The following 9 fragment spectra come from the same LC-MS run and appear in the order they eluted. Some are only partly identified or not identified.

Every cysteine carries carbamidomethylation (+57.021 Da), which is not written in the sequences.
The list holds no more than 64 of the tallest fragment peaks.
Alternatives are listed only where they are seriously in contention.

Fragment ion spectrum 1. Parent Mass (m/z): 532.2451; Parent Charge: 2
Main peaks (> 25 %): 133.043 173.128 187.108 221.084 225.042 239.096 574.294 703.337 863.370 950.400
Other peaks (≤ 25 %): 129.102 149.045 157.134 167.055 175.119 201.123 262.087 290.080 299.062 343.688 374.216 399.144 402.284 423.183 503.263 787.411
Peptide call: ISCEAEQAR
Probability: 0.99
Precursor error: -0.7 ppm | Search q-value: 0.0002
Fragment matches: y1 = 175.119 | y3 = 374.216 | y4 = 503.263 | y5 = 574.294 | y6 = 703.337 | y7 = 863.370 | y8 = 950.400 | b2 = 201.123 | y7-18^2 = 423.183 | a2 = 173.128 | internal CE-28 = 262.087 | internal CE = 290.080 | imm C(cam) = 133.043

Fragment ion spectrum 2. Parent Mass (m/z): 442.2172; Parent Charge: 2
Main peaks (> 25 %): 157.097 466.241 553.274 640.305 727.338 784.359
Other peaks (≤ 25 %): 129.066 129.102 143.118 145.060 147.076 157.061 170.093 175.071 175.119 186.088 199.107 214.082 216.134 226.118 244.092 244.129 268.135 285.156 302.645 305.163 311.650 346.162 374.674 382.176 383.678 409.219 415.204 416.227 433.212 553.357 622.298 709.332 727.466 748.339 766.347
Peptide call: VGSSSGSFR
Probability: 0.99
Precursor error: +0.3 ppm | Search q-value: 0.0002
Fragment matches: y1 = 175.119 | y3 = 409.219 | y4 = 466.241 | y5 = 553.274 | y6 = 640.305 | y7 = 727.338 | y8 = 784.359 | b2 = 157.097 | b3 = 244.129 | y2-17 = 305.163 | y5-18^2 = 268.135 | y6-18 = 622.298 | y6-18^2 = 311.650 | y7-18 = 709.332 | y8-18 = 766.347 | y8-18^2 = 383.678 | b3-18 = 226.118 | a2 = 129.102 | a3 = 216.134 | precursor-18^2 = 433.212 | internal GS = 145.060 | internal SS-28 = 147.076 | internal SS-18 = 157.061 | internal SS = 175.071

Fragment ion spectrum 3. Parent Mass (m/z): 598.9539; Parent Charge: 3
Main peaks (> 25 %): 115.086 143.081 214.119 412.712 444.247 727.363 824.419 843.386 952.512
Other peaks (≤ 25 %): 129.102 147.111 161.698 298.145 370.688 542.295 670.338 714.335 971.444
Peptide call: KAAAAEDGEQPGPEPEAK
Probability: 0.90
Precursor error: -1.8 ppm | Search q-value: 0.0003
Fragment matches: y1 = 147.111 | y4 = 444.247 | y6 = 670.338 | y7 = 727.363 | y8 = 824.419 | y8^2 = 412.712 | b6 = 542.295 | b8 = 714.335 | b9 = 843.386 | b10 = 971.444 | y1-18 = 129.102 | internal AA-28 = 115.086 | internal AA = 143.081 | internal AAA = 214.119

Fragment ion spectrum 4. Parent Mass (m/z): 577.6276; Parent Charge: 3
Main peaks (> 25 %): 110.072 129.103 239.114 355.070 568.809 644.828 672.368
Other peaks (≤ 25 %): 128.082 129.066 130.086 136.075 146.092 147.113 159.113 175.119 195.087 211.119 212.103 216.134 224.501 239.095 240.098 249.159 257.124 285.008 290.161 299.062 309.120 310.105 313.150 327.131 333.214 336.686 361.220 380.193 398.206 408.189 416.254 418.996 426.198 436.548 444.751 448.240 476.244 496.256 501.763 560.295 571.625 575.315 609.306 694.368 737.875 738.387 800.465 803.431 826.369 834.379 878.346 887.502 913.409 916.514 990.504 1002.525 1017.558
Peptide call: QQSVAGSADSKPVDVSR
Probability: 0.99
Precursor error: +0.9 ppm | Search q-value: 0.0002
Fragment matches: y1 = 175.119 | y3 = 361.220 | y4 = 476.244 | y5 = 575.315 | y6 = 672.368 | y6^2 = 336.686 | y7 = 800.465 | y8 = 887.502 | y9 = 1002.525 | y9^2 = 501.763 | y12^2 = 609.306 | y13^2 = 644.828 | y14^2 = 694.368 | y15^2 = 737.875 | b2 = 257.124 | b2-18 = 239.114 | b2-17 = 240.098 | b3-17 = 327.131 | b4-17 = 426.198 | b5-18 = 496.256 | b9-18 = 826.369 | b10-18 = 913.409 | precursor-18^3 = 571.625 | internal AG = 129.066 | internal SK = 216.134
Looks chimeric with: HTLNQIDSVK [z=2] - y1 = 147.113 | y3 = 333.214 | y4 = 448.240 | y7 = 803.431 | y8 = 916.514 | y9 = 1017.558

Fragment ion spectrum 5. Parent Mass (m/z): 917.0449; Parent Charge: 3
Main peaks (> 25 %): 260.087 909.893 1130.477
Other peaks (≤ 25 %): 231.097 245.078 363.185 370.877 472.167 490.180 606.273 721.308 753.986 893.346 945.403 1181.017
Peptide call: SGDETPGSEAPGDKAAEEQGDDQDSEK
Probability: 0.90
Precursor error: +0.4 ppm | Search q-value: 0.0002
Fragment matches: y3 = 363.185 | y5 = 606.273 | y6 = 721.308 | y8 = 893.346 | y17^2 = 909.893 | y18^2 = 945.403 | y22^2 = 1130.477 | y23^2 = 1181.017 | b3 = 260.087 | b5 = 490.180 | y4-17^2 = 231.097 | b5-18 = 472.167 | internal DE = 245.078

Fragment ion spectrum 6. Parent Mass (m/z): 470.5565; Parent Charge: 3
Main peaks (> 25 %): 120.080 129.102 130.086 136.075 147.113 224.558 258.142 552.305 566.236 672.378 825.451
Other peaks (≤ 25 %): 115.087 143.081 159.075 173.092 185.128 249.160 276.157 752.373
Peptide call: AAQNSGEAEYIEK
Probability: 0.90
Precursor error: +0.4 ppm | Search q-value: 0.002
Fragment matches: y1 = 147.113 | y2 = 276.157 | y4 = 552.305 | y6 = 752.373 | b2 = 143.081 | y1-18 = 129.102 | y1-17 = 130.086 | y2-18 = 258.142 | a2 = 115.087 | imm Y = 136.075

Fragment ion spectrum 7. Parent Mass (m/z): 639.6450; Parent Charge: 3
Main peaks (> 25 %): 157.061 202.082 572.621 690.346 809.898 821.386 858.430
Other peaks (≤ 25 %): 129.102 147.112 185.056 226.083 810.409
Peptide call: SNPSENEEKEAQSQIVK
Probability: 0.60
Also possible: other 0.40
Fragment matches: y1 = 147.112 | y14^2 = 809.898 | y15^2 = 858.430 | y15^3 = 572.621 | b2 = 202.082 | y1-18 = 129.102 | b2-17 = 185.056

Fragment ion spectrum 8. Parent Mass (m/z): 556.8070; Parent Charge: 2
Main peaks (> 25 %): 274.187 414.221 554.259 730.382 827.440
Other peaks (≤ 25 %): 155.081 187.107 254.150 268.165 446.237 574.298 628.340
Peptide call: VSVPGVQGDVR
Probability: 0.99
Precursor error: +0.8 ppm | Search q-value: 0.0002
Fragment matches: y2 = 274.187 | y4 = 446.237 | y5 = 574.298 | y7 = 730.382 | y8 = 827.440 | y8^2 = 414.221 | b2 = 187.107 | b3-18 = 268.165 | internal PG = 155.081 | internal VPG = 254.150 | internal PGVQGD = 554.259

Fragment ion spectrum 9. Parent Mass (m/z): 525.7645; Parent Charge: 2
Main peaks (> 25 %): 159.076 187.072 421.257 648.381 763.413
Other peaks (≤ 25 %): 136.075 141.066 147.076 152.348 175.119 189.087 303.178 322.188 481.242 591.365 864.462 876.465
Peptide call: ADTDGGLVFR
Probability: 0.99
Precursor error: +0.3 ppm | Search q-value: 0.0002
Fragment matches: y1 = 175.119 | y2 = 322.188 | y3 = 421.257 | y5 = 591.365 | y6 = 648.381 | y7 = 763.413 | y8 = 864.462 | b2 = 187.072 | y9-18^2 = 481.242 | a2 = 159.076

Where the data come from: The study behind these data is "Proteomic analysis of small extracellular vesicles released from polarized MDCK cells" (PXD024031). Biological source: Canis lupus familiaris. Conditions of this sample: strain: MDCK; material: small extracellular vesicles (100,000 g pellet) from conditioned medium; medium: culture medium without fetal bovine serum. Protein digestion was performed with trypsin. Instrument | Q Exactive.